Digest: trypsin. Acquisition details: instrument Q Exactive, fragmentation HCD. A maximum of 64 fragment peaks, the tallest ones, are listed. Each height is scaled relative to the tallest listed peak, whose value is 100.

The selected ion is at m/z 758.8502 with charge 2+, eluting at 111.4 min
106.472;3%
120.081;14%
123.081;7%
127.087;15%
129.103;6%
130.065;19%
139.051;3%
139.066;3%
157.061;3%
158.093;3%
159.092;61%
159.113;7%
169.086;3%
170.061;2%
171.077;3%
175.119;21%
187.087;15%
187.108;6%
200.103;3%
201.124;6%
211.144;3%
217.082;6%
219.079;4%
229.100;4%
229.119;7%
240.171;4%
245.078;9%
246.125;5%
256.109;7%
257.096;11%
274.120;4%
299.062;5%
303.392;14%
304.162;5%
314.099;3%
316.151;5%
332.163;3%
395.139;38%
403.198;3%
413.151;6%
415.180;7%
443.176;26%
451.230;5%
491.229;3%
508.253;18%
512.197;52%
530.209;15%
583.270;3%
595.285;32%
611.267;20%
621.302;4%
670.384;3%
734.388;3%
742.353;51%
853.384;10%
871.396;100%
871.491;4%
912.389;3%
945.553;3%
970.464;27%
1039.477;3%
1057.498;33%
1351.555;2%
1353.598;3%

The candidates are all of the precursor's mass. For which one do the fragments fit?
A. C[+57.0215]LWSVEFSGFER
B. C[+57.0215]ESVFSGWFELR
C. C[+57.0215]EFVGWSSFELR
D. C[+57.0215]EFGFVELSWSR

A
Matches among the b and y ions: 10 for A, 1 for B, 1 for C and 1 for D.

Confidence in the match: 99%
Fragment annotation:
120.081	imm(F)
158.093	y1-NH3
159.092	imm(W)
159.113	int SV-CO
175.119	y1
187.108	int SV
201.124	int VE-CO
229.119	int VE
246.125	a2
256.109	b2-H2O
274.120	b2
304.162	y2
316.151	int SVE
451.230	y3
491.229	y4-NH3
508.253	y4
595.285	y5
742.353	y6
853.384	y7-H2O
871.396	y7
970.464	y8
1039.477	y9-H2O
1057.498	y9